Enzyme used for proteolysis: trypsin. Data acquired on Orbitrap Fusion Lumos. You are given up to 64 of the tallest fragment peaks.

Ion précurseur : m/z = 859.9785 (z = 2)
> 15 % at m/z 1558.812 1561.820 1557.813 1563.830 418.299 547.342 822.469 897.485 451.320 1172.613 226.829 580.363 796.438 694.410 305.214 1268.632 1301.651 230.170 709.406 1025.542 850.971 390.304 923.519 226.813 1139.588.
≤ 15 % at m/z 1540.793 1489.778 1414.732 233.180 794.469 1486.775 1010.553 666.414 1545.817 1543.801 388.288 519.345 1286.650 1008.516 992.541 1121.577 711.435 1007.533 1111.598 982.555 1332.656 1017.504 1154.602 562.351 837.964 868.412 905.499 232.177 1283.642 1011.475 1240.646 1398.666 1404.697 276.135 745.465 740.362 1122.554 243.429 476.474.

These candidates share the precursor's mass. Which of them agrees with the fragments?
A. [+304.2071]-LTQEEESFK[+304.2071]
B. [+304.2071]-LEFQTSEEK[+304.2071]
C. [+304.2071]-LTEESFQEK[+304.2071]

Answer: B

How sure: 0.99
What each peak is: b(1) at 418.299; b(2) at 547.342; b(4) at 822.469; y(5) at 897.485; y(1) at 451.320; y(7) at 1172.613; y(2) at 580.363; y(4) at 796.438; b(3) at 694.410; tag ion at 305.214; b(8) at 1268.632; y(8) at 1301.651; y(3) at 709.406; y(6) at 1025.542; precursor-H2O++ at 850.971; a(1) at 390.304; b(5) at 923.519; b(7) at 1139.588; a(4) at 794.469; b(6) at 1010.553; a(3) at 666.414; a(2) at 519.345; y(6)-NH3 at 1008.516; b(6)-H2O at 992.541; b(7)-H2O at 1121.577; y(6)-H2O at 1007.533; a(7) at 1111.598; a(6) at 982.555; y(7)-H2O at 1154.602; y(2)-H2O at 562.351; b(5)-H2O at 905.499; y(8)-H2O at 1283.642; a(8) at 1240.646; int(FQ) at 276.135